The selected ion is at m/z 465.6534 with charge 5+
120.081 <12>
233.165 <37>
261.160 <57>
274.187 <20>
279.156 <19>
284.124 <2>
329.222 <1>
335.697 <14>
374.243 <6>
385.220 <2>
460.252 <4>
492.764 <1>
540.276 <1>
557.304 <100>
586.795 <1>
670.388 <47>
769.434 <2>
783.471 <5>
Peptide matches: {"TRDKWLSPMGVNGIPHAFAVK": 0.60, "anything else": 0.40}
Neutral mass: 2323.231 Da
Matched peaks: 769.434 (y7); 385.220 (y7²⁺); 492.764 (b8²⁺); 586.795 (b10²⁺); 120.081 (imm. F)
Likely co-fragmented peptide: FLLPADVR (2+), giving 261.160 (b2); 274.187 (y2); 374.243 (b3); 460.252 (y4); 557.304 (y5); 670.388 (y6); 783.471 (y7)

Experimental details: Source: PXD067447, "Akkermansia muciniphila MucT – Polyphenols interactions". Sample: Akkermansia muciniphila ATCC BAA-835. The peptides come from proteins digested with trypsin. Fragmentation by HCD; spectra measured on Orbitrap Exploris 480.